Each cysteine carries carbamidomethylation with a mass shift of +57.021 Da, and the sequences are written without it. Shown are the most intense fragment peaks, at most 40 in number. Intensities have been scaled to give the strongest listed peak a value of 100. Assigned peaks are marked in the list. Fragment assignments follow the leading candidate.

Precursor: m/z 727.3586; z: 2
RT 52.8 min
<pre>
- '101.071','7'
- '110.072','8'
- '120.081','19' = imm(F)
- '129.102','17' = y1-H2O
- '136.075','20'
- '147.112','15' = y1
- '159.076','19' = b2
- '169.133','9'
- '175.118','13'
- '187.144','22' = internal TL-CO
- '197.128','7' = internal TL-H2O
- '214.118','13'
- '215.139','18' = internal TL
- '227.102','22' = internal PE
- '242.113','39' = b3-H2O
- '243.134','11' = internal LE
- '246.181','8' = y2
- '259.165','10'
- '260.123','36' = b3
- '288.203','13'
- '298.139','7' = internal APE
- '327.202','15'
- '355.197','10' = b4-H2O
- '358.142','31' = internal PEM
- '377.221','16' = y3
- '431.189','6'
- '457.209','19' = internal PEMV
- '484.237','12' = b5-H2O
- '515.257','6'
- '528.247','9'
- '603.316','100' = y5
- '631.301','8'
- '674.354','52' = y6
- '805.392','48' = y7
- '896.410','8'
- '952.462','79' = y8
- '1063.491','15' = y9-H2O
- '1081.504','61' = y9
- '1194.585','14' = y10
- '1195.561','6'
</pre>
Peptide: TGTLEFMAPEMVK (99%)
Elemental formula: C64H104N14O20S2 | Monoisotopic mass: 1452.6993 Da | Mass error: +2.3 ppm | Cleavages seen: 10 of 12 | Source protein: Striated muscle-specific serine/threonine-protein kinase (Speg, Q62407) | Species: Mus musculus | Measured neutral mass: 1452.703 Da

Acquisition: The sample under study is from Mus musculus. Proteolytic enzyme: trypsin. Spectra were acquired on Q Exactive.